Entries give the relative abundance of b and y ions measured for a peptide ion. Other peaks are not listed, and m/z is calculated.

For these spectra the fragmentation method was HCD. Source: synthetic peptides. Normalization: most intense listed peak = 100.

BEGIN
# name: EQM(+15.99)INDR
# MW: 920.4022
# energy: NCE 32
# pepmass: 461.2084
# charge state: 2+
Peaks
- 404.189 <100> y3
- 517.273 <65> y4
- 664.308 <40> y5
- 175.119 <37> y1
- 290.146 <20> y2
- 258.108 <8> b2
- 332.658 <5> y5²⁺
- 792.367 <3> y6
END

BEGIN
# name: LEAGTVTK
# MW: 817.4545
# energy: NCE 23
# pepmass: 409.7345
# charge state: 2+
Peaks
- 576.335 <100> y6
- 243.134 <45> b2
- 705.378 <31> y7
- 505.298 <10> y5
- 314.171 <4> b3
- 248.160 <3> y2
- 147.113 <3> y1
- 347.229 <1> y3
END

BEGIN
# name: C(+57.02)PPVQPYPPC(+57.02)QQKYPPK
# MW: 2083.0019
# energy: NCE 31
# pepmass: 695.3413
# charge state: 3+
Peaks
- 621.819 <100> y10²⁺
- 582.270 <58> b5
- 341.218 <56> y3
- 1242.630 <42> y10
- 1145.577 <22> y9
- 842.387 <15> b7
- 454.212 <15> b4
- 751.877 <15> y12²⁺
- 244.166 <13> y2
- 355.143 <10> b3
- 1502.746 <10> y12
- 913.967 <9> y15²⁺
- 258.091 <9> b2
- 573.292 <8> y9²⁺
- 679.323 <6> b6
- 504.282 <5> y4
- 1048.524 <5> y8
- 147.113 <5> y1
- 760.435 <4> y6
- 888.494 <4> y7
- 703.350 <4> y11²⁺
- 815.906 <3> y13²⁺
- 524.766 <2> y8²⁺
- 632.377 <2> y5
END

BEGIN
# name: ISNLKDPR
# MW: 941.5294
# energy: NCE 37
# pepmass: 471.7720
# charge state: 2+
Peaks
- 272.172 <100> y2
- 175.119 <16> y1
- 315.166 <9> b3
- 671.372 <6> b6
- 829.453 <2> y7
- 201.123 <2> b2
- 428.250 <2> b4
- 742.421 <2> y6
- 515.294 <1> y4
- 628.378 <1> y5
- 556.345 <1> b5
- 314.692 <1> y5²⁺
- 415.230 <1> y7²⁺
- 387.199 <1> y3
END

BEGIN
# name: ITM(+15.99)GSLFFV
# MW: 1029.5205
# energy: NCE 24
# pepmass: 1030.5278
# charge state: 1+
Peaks
- 766.380 <100> b7
- 913.449 <79> b8
- 619.312 <54> b6
- 506.228 <23> b5
- 816.396 <19> y7
- 419.196 <6> b4
- 669.361 <6> y6
- 917.444 <6> y8
- 525.307 <3> y4
- 362.174 <3> b3
- 412.223 <2> y3
- 265.155 <2> y2
- 612.339 <2> y5
- 215.139 <1> b2
END

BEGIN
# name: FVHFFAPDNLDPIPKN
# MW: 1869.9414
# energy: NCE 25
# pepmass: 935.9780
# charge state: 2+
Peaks
- 358.208 <100> y3
- 812.910 <60> y14²⁺
- 568.345 <55> y5
- 384.203 <48> b3
- 749.377 <48> b6
- 1122.579 <43> y10
- 1513.747 <37> b13
- 1303.611 <32> b11
- 531.271 <29> b4
- 678.340 <26> b5
- 1193.616 <24> y11
- 1340.684 <23> y12
- 1487.753 <14> y13
- 910.499 <5> y8
- 1188.584 <5> b10
- 683.372 <5> y6
- 961.457 <4> b8
- 869.951 <3> b15²⁺
- 261.156 <3> y2
- 862.444 <3> y15²⁺
- 700.835 <2> b12²⁺
- 652.309 <2> b11²⁺
- 1075.500 <2> b9
- 796.456 <1> y7
- 1624.812 <1> y14
- 1400.663 <1> b12
- 805.904 <1> b14²⁺
- 133.061 <1> y1
- 471.293 <1> y4
- 1025.526 <1> y9
- 744.380 <1> y13²⁺
- 247.144 <1> b2
- 757.377 <1> b13²⁺
END

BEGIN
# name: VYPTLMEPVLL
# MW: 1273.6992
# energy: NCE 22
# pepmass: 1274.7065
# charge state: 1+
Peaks
- 1143.612 <100> b10
- 1030.528 <74> b9
- 834.407 <42> b7
- 1012.575 <30> y9
- 441.307 <10> y4
- 705.364 <8> b6
- 931.459 <5> b8
- 574.324 <5> b5
- 570.350 <4> y5
- 701.390 <4> y6
END

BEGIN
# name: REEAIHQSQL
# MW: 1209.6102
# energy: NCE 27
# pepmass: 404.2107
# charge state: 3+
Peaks
- 476.236 <100> b8²⁺
- 432.720 <88> b7²⁺
- 736.374 <51> b6
- 599.315 <48> b5
- 368.690 <32> b6²⁺
- 132.102 <31> y1
- 486.231 <23> b4
- 415.194 <21> b3
- 540.265 <18> b9²⁺
- 286.151 <6> b2
END

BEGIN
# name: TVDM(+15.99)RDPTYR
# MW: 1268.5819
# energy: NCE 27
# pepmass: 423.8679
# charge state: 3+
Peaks
- 535.240 <100> y8²⁺
- 477.727 <31> y7²⁺
- 536.283 <26> y4
- 584.774 <17> y9²⁺
- 201.123 <12> b2
- 175.119 <4> y1
- 338.182 <2> y2
- 439.230 <2> y3
- 404.209 <2> y6²⁺
- 268.645 <1> y4²⁺
- 651.310 <1> y5
- 316.150 <1> b3
- 367.661 <1> b6²⁺
- 734.314 <1> b6
- 831.367 <1> b7
- 416.187 <1> b7²⁺
- 310.147 <1> b5²⁺
END

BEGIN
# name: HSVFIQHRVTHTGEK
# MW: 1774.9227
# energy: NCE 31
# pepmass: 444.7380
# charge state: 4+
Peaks
- 532.783 <100> y9²⁺
- 147.113 <99> y1
- 471.235 <96> b4
- 726.889 <73> y12²⁺
- 596.813 <73> y10²⁺
- 434.225 <73> y4
- 543.946 <63> b14³⁺
- 225.098 <56> b2
- 333.177 <44> y3
- 324.167 <40> b3
- 653.355 <39> y11²⁺
- 584.319 <29> b5
- 500.932 <28> b13³⁺
- 464.254 <25> y8²⁺
- 571.283 <23> y5
- 484.928 <20> y12³⁺
- 402.556 <14> b10³⁺
END

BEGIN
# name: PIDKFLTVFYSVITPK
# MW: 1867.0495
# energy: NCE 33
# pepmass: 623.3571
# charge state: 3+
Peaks
- 644.398 <100> y6
- 807.461 <97> y7
- 244.166 <79> y2
- 954.529 <62> y8
- 345.213 <38> y3
- 914.535 <32> b8
- 211.144 <31> b2
- 458.297 <28> y4
- 326.171 <27> b3
- 815.466 <27> b7
- 601.334 <26> b5
- 557.366 <24> y5
- 714.419 <24> b6
- 1061.603 <23> b9
- 147.113 <23> y1
- 454.266 <22> b4
END

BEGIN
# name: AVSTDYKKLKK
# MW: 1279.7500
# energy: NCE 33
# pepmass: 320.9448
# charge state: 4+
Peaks
- 147.113 <100> y1
- 516.387 <87> y4
- 388.292 <61> y3
- 644.482 <60> y5
- 275.208 <57> y2
- 404.276 <49> y6²⁺
- 171.113 <34> b2
- 461.790 <30> y7²⁺
- 807.545 <28> y6
- 512.313 <24> y8²⁺
- 922.572 <23> y7
- 322.745 <10> y5²⁺
END

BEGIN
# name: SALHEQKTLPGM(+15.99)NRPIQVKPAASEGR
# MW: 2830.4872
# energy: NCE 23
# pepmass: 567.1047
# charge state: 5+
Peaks
- 608.656 <100> y17³⁺
- 504.777 <32> b9²⁺
- 344.175 <28> y7²⁺
- 687.342 <27> y7
- 673.026 <14> b18³⁺
- 448.235 <10> b8²⁺
- 538.262 <8> b5
- 640.004 <7> b17³⁺
- 715.725 <7> b19³⁺
- 680.034 <6> y19³⁺
- 646.351 <6> y18³⁺
- 232.140 <6> y2
- 159.076 <6> b2
- 397.711 <6> b7²⁺
- 666.321 <5> b6
- 1008.547 <4> b9
- 527.272 <4> b14³⁺
- 519.252 <4> y5
- 597.317 <4> b16³⁺
- 794.416 <3> b7
- 576.305 <3> y16³⁺
- 409.219 <3> b4
- 590.289 <2> y6
- 175.119 <2> y1
- 408.222 <2> y8²⁺
- 272.160 <2> b3
END

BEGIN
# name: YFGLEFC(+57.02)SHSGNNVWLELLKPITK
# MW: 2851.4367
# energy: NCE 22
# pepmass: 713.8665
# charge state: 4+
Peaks
- 848.109 <100> y22³⁺
- 311.139 <19> b2
- 791.407 <15> y20³⁺
- 897.132 <14> y23³⁺
- 748.393 <8> y19³⁺
- 829.102 <5> y21³⁺
- 368.160 <4> b3
- 481.245 <2> b4
- 699.370 <1> y18³⁺
- 925.020 <1> y16²⁺
- 806.846 <1> b14²⁺
- 458.297 <1> y4
- 699.476 <1> y6
- 147.113 <1> y1
END